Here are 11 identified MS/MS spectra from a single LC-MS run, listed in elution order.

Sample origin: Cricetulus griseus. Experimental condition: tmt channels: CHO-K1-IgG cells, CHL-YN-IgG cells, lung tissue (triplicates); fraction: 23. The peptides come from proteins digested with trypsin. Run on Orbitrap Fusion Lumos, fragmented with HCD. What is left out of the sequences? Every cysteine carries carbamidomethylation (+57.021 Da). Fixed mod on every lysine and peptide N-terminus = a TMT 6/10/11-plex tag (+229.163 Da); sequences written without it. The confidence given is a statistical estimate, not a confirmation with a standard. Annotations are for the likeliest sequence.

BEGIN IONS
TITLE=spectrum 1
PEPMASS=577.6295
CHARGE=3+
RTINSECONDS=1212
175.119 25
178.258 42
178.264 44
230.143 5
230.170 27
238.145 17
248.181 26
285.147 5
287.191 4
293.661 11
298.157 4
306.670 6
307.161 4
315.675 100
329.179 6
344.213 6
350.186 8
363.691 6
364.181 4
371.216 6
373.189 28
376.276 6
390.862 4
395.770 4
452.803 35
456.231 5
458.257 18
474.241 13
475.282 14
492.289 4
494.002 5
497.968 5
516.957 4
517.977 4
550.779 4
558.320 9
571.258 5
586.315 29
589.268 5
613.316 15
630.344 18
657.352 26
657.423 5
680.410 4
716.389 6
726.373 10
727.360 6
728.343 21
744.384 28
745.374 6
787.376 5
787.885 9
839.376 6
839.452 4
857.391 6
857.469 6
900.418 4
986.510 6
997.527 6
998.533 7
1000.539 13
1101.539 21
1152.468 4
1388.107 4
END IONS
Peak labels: y1 +R 175.119, y4^2 +AGR 230.143, y6 +GN 630.344, y6^2 315.675, y7 +N[Deamidated] 745.374, y7^2 373.189, b1 +G 287.191, b2 +G 344.213, b3 +N 458.257, b4 +Q 586.315, b5 +A 657.352, b6 +S 744.384, b7 +L 857.469, b8 +E 986.510, b9 +N[Deamidated] 1101.539, y3-NH3 371.216, y6-NH3 613.316, y6-NH3^2 307.161, y7-NH3 728.343, y8-NH3 857.391, b6-H2O 726.373, b6-NH3 727.360, b7-H2O 839.452, a4 558.320, a6 716.389, tag ion 230.170
Candidates, best first: {"GGNQASLEN[Deamidated]GNAGRR": "90%"}
Monoisotopic mass: 1729.8659 Da
Backbone bonds with an ion: 11 of 14
Precursor neutral mass: 1729.867 Da

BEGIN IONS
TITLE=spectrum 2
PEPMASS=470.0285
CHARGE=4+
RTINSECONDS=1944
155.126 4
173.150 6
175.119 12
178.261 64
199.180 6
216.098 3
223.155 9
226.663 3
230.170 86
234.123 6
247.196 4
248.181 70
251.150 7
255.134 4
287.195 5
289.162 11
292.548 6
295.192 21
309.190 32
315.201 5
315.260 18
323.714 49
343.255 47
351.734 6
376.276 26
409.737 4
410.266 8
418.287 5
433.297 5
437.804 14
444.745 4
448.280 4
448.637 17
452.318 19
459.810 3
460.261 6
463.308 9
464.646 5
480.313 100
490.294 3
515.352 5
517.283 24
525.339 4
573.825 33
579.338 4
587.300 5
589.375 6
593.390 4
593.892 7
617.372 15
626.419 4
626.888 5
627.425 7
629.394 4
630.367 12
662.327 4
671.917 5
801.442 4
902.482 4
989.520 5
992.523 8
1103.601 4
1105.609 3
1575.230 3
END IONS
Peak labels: y1 +K 376.276, y3^2 +NR 323.714, y5^2 +GD 409.737, y6^2 +T 460.261, y7^2 +N 517.283, y8^2 +L 573.825, y9^2 +L 630.367, b1 +I 343.255, b2 +H 480.313, b3 +H 617.372, b3^2 309.190, y2-NH3 515.352, y3-NH3 629.394, y3-NH3^2 315.201, y5-NH3 801.442, y6-NH3 902.482, a1 315.260, a2 452.318, a3 589.375, internal NT 216.098, internal HL-CO 223.155, internal HL 251.150, tag ion 230.170
Candidates, best first: {"IHHLLNTGDNRK selected as M+1": "99%"}
Monoisotopic mass: 1875.0845 Da
Backbone bonds with an ion: 9 of 11
Precursor neutral mass: 1876.085 Da (M+1 peak)

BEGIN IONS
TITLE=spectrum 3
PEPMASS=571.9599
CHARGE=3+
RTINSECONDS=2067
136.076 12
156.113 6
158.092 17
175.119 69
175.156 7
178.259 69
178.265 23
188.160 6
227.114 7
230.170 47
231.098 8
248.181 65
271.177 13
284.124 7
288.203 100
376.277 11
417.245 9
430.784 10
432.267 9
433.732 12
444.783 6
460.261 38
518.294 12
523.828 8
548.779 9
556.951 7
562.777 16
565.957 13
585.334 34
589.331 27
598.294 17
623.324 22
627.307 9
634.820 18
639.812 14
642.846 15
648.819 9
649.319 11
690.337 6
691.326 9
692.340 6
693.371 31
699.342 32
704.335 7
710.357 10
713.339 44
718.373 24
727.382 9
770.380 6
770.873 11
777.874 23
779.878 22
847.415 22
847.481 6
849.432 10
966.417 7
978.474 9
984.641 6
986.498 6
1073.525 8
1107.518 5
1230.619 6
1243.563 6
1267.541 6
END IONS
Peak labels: y1 +R 175.119, y2 +L 288.203, y3 +E 417.245, y4 +T 518.294, y5 +A 589.331, y6 +E 718.373, y7 +E 847.415, y10^2 +YSR 627.307, b2 +TE 460.261, b3 +Y 623.324, b4 +S 710.357, b5^2 +R 433.732, b7^2 +EE 562.777, b8^2 +A 598.294, b9^2 +T 648.819, b10^2 +E 713.339, y1-NH3 158.092, y2-NH3 271.177, y8-NH3 986.498, y9-NH3 1073.525, b4-H2O 692.340, b5-NH3 849.432, b6-NH3 978.474, b7-NH3 1107.518, b9-H2O^2 639.812, b10-H2O^2 704.335, a2 432.267, precursor-NH3^3 565.957, internal TE 231.098, imm. Y 136.076, tag ion 230.170, b9^2+i 649.319
Candidates, best first: {"TEYSREEATELR selected as M+1": "99%"}
Monoisotopic mass: 1711.8580 Da
Backbone bonds with an ion: 10 of 11
Precursor neutral mass: 1712.858 Da (M+1 peak)

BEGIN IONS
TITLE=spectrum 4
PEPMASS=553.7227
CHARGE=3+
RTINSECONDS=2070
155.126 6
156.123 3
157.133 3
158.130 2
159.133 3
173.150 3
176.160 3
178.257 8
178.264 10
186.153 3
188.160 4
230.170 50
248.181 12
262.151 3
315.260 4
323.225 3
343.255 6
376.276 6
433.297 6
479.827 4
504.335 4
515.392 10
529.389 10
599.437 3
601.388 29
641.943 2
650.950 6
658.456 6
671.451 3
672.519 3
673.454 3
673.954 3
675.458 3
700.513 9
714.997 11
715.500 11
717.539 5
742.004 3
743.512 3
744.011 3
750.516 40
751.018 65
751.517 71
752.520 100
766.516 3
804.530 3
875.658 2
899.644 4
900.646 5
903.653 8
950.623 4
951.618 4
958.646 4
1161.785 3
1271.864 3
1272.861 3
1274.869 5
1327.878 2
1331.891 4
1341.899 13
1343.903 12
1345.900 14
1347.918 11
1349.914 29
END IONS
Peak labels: y1 +K 376.276, y2 +G 433.297, y3 +A 504.335, y4 +P 601.388, y5 +K 958.646, y5^2 479.827, y6^2 +K 658.456, b1 +L 343.255, b2 +K 700.513, b3^2 +K 529.389, b6^2 +PAG 641.943, a1 315.260, a2 672.519, tag ion 230.170
Candidates, best first: {"LKKPAGK selected as M+1": "90%"}
Monoisotopic mass: 1657.1426 Da
Backbone bonds with an ion: 6 of 6
Precursor neutral mass: 1658.146 Da (M+1 peak)

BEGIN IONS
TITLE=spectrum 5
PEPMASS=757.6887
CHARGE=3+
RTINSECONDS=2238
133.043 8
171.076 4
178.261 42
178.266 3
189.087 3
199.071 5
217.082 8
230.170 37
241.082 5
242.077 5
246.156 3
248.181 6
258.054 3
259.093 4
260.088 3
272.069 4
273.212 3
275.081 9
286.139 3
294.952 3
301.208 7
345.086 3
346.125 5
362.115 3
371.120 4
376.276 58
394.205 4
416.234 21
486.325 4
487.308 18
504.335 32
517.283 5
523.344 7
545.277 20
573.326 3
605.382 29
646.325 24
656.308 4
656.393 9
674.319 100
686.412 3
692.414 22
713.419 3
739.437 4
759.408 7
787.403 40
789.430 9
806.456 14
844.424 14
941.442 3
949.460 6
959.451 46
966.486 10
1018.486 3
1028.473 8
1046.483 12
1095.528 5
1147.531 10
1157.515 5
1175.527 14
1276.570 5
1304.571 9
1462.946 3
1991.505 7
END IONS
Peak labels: y1 +K 376.276, y2 +Q 504.335, y3 +T 605.382, y4 +S 692.414, y5 +N 806.456, y6 +C 966.486, y7 +E 1095.528, y9^2 +SE 656.308, b1 +A 301.208, b2 +D 416.234, b3 +E 545.277, b4 +E 674.319, b5 +I 787.403, b6 +G 844.424, b7 +D 959.451, b8 +S 1046.483, b9 +E 1175.527, b10 +E 1304.571, y2-H2O 486.325, y2-NH3 487.308, y5-NH3 789.430, y6-NH3 949.460, b7-H2O 941.442, b8-H2O 1028.473, b9-H2O 1157.515, a1 273.212, a3 517.283, a4 646.325, a5 759.408, a8 1018.486, a9 1147.531, a10 1276.570, internal ST-H2O 171.076, internal ST 189.087, internal SE-H2O 199.071, internal SE 217.082, internal EE-H2O 241.082, internal GDS-H2O 242.077, internal EE 259.093, internal GDS 260.088, internal CN 275.081, internal IGD 286.139, internal SEE 346.125, internal CNS 362.115, imm. C(cam) 133.043, tag ion 230.170
Candidates, best first: {"ADEEIGDSEECNSTQK selected as M+1": "99%"}
Monoisotopic mass: 2269.0422 Da
Backbone bonds with an ion: 15 of 15
Precursor neutral mass: 2270.044 Da (M+1 peak)

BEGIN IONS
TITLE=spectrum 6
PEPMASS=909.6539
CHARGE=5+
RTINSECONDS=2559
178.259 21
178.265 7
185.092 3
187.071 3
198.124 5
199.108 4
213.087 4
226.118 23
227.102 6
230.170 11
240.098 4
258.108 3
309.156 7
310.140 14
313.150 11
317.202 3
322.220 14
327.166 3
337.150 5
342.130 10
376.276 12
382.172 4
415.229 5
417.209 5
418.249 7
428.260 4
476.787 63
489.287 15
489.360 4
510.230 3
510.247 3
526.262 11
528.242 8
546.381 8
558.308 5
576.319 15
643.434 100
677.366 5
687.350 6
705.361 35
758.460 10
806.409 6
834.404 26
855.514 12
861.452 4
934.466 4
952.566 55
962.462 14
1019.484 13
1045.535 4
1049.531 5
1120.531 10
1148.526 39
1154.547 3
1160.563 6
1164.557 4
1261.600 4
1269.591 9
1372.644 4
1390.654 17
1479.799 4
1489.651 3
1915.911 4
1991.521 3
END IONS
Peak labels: y1 +K 376.276, y2 +L 489.360, y3 +G 546.381, y4 +P 643.434, y4^2 322.220, y5 +D 758.460, y6 +P 855.514, y6^2 428.260, y7 +P 952.566, y7^2 476.787, y12 1479.799, b1 +S 317.202, b2 +T 418.249, b3 +A 489.287, b4 +S 576.319, b5 +E 705.361, b6 +E 834.404, b7 +Q 962.462, b8 +G 1019.484, b9 +E 1148.526, b12 +PED 1489.651, b18^2 1154.547, b20^2 +TE 1269.591, b4-H2O 558.308, b5-H2O 687.350, a5 677.366, a6 806.409, a7 934.466, a9 1120.531, internal PD-CO 185.092, internal GE 187.071, internal QP-CO 198.124, internal EP-CO 199.108, internal PD 213.087, internal QP 226.118, internal EP 227.102, internal EQ-H2O 240.098, internal EQ 258.108, internal PPD 310.140, internal PQS 313.150, internal PGAT 327.166, internal PED 342.130, internal PGATAQ 526.262, internal PQSSQ 528.242, tag ion 230.170
Candidates, best first: {"STASEEQGEPEDSTSAKDTEPGATAQPQSSQPPDPGLK selected as M+2": "98%"}
Monoisotopic mass: 4541.2138 Da
Backbone bonds with an ion: 20 of 37
Precursor neutral mass: 4543.233 Da (M+2 peak)

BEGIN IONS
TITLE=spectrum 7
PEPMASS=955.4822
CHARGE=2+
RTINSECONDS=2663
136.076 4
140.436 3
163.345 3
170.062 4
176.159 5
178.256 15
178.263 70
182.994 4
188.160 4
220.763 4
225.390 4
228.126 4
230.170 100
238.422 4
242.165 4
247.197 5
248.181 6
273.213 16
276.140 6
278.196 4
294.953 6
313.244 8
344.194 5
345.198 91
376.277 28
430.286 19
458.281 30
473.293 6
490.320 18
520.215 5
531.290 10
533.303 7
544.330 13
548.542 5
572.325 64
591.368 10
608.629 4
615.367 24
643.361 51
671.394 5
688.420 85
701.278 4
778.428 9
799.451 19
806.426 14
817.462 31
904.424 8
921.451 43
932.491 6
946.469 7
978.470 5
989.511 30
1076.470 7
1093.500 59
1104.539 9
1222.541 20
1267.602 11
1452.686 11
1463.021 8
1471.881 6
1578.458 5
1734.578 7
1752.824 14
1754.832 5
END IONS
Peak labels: y1 +K 376.277, y2 +N 490.320, y3 +T 591.368, y4 +P 688.420, y5 +E 817.462, y6 +D 932.491, y7 +G 989.511, y8 +N[Deamidated] 1104.539, y9 +Y 1267.602, y11 +NA 1452.686, b1 +D 345.198, b2 +I 458.281, b3 +N 572.325, b4 +A 643.361, b5 +Y 806.426, b6 +N[Deamidated] 921.451, b7 +G 978.470, b8 +D 1093.500, b9 +E 1222.541, y2-NH3 473.293, y4-NH3 671.394, y5-H2O 799.451, b6-NH3 904.424, b8-NH3 1076.470, a2 430.286, a3 544.330, a4 615.367, a5 778.428, precursor-H2O^2 946.469, imm. Y 136.076, tag ion 230.170
Candidates, best first: {"DINAYN[Deamidated]GDEPTNK": "99%"}
Monoisotopic mass: 1908.9471 Da
Backbone bonds with an ion: 12 of 12
Precursor neutral mass: 1908.950 Da

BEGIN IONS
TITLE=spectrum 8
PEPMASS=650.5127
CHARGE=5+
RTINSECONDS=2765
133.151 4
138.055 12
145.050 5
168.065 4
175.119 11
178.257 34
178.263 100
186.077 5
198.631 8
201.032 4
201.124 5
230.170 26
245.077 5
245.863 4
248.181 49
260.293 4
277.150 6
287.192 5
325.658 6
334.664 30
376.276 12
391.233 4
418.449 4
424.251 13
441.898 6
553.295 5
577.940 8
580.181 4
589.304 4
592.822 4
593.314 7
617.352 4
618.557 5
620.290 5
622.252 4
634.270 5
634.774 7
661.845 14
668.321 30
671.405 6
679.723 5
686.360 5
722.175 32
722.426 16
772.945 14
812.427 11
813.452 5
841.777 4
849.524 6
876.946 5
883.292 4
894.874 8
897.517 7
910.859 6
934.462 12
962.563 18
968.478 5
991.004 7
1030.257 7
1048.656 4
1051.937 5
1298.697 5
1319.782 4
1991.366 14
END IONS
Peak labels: y1 +R 175.119, y4 +ERE 589.304, y5 +P 686.360, y10^2 593.314, y11^2 +H 661.845, y14^2 +STI 812.427, y15^2 +E 876.946, y16^2 +D 934.462, y17^2 +L 991.004, b1 +G 287.192, b2 +H 424.251, b3 +E 553.295, b3^2 277.150, b4 +D 668.321, b4^2 334.664, b10^2 634.270, y8-NH3 968.478, b4-H2O^2 325.658, tag ion 230.170, b10^2+i 634.774
Candidates, best first: {"GHEDPSGNEDLDESTIHSIAVEPERER selected as M+1": "99%"}
Monoisotopic mass: 3246.5228 Da
Backbone bonds with an ion: 13 of 26
Precursor neutral mass: 3247.527 Da (M+1 peak)

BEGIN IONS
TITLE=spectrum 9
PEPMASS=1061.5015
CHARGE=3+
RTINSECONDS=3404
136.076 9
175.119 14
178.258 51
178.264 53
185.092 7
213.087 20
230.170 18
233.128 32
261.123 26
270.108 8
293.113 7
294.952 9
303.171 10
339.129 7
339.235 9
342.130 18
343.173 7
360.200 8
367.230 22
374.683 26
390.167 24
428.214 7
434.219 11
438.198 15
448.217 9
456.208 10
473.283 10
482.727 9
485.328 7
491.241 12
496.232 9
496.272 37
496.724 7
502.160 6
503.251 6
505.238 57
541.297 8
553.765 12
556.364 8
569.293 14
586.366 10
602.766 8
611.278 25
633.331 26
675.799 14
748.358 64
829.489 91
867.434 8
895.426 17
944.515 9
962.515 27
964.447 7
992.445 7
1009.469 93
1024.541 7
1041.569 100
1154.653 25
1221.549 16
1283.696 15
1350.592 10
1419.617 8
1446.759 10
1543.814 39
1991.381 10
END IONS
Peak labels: y1 +R 175.119, y3 +NA 360.200, y4 +I 473.283, y5 +I 586.366, y8 +GSV 829.489, y9 +D 944.515, y10 +P 1041.569, y11 +L 1154.653, y12 +E 1283.696, y13 +Y 1446.759, y14 +P 1543.814, b1 +H 367.230, b2 +E 496.272, b3 +H 633.331, b4 +D 748.358, b4^2 374.683, b5 +F 895.426, b5^2 448.217, b6 +N 1009.469, b6^2 505.238, b7^2 +P 553.765, b8 +D 1221.549, b8^2 611.278, b9 +E 1350.592, b9^2 675.799, y3-NH3 343.173, y10-NH3 1024.541, b6-NH3 992.445, b6-H2O^2 496.232, b6-NH3^2 496.724, b8-NH3^2 602.766, a1 339.235, a5 867.434, internal PD-CO 185.092, internal PD 213.087, internal PY-CO 233.128, internal PY 261.123, internal PDG 270.108, internal YE 293.113, internal PDE 342.130, internal PYE 390.167, internal PDGSV 456.208, internal PDEC 502.160, internal PYEL 503.251, internal PDGSVI 569.293, imm. Y 136.076, tag ion 230.170
Candidates, best first: {"HEHDFNPDECQPYELPDGSVIINAR selected as M+1": "99%"}
Monoisotopic mass: 3180.4774 Da
Backbone bonds with an ion: 20 of 24
Precursor neutral mass: 3181.483 Da (M+1 peak)

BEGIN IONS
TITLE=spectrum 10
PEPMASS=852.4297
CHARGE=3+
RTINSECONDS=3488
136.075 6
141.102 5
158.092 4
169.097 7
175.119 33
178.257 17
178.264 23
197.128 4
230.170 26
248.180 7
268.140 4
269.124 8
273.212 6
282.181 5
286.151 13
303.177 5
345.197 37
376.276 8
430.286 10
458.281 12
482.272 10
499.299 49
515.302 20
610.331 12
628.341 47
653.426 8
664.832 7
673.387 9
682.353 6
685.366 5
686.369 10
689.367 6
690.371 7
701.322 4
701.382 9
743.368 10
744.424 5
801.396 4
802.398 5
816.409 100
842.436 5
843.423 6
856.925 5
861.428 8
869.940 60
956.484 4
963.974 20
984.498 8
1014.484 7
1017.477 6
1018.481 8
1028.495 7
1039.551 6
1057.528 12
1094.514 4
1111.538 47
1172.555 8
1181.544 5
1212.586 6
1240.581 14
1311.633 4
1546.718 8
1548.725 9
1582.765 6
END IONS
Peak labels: y1 +R 175.119, y2 +Q 303.177, y4 +PV 499.299, y5 +E 628.341, y6 +D 743.368, y7 +V 842.436, y8 +N 956.484, y9 +T 1057.528, y10 +D 1172.555, y11^2 +R 664.832, y15^2 869.940, b1 +D 345.197, b2 +L 458.281, b3 +G 515.302, b4 +W 701.382, b5 +D 816.409, b7 +PA 984.498, b13^2 856.925, b15^2 +VD 963.974, b16^2 +E 1028.495, y1-NH3 158.092, y2-NH3 286.151, y4-NH3 482.272, y5-H2O 610.331, y11-NH3 1311.633, y15-NH3^2 861.428, a2 430.286, a4 673.387, internal PA-CO 141.102, internal PA 169.097, internal PV 197.128, internal PAL 282.181, internal PALERD 682.353, tag ion 230.170
Candidates, best first: {"DLGWDPALERDTNVDEPVQR selected as M+1": "99%"}
Monoisotopic mass: 2553.2662 Da
Backbone bonds with an ion: 16 of 19
Precursor neutral mass: 2554.267 Da (M+1 peak)

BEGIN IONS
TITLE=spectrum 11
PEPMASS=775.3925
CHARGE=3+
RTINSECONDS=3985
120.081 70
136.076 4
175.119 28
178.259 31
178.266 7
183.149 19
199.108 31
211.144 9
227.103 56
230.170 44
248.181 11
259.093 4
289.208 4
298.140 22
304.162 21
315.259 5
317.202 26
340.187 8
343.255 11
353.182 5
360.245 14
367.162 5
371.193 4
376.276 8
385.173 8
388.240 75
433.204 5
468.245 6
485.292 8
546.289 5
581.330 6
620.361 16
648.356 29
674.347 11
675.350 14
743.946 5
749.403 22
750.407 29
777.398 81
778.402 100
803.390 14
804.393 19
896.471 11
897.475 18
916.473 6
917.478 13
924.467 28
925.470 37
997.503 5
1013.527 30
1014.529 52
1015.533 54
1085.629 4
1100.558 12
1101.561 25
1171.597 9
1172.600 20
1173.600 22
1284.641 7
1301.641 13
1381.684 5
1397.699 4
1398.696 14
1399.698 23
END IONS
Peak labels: y1 +R 175.119, y2 +E 304.162, y3 +E 433.204, y4 +L 546.289, y5 +Q 674.347, y6 +E 803.390, y7 +I 916.473, y8 +P 1013.527, y9 +S 1100.558, y10 +A 1171.597, y12 +PE 1397.699, b1 +S 317.202, b2 +A 388.240, b3 +P 485.292, b4 +Y 648.356, b5 +E 777.398, b6 +F 924.467, a1 289.208, a2 360.245, a4 620.361, a5 749.403, a6 896.471, internal PEA 298.140, internal PIE 340.187, internal IEQ-H2O 353.182, internal IEQ 371.193, internal PEAS 385.173, internal PIEQ 468.245, internal PIEQL 581.330, imm. F 120.081, imm. Y 136.076, tag ion 230.170, y5+i 675.350, a5+i 750.407, b5+i 778.402, y6+i 804.393, a6+i 897.475, y7+i 917.478, b6+i 925.470, y8+i 1014.529, y8+2i 1015.533, y9+i 1101.561, y10+i 1172.600, y10+2i 1173.600, y12+i 1398.696, y12+2i 1399.698
Candidates, best first: {"SAPYEFPEASPIEQLEER selected as M+3": "99%"}
Monoisotopic mass: 2320.1426 Da
Backbone bonds with an ion: 16 of 17
Precursor neutral mass: 2323.156 Da (M+3 peak)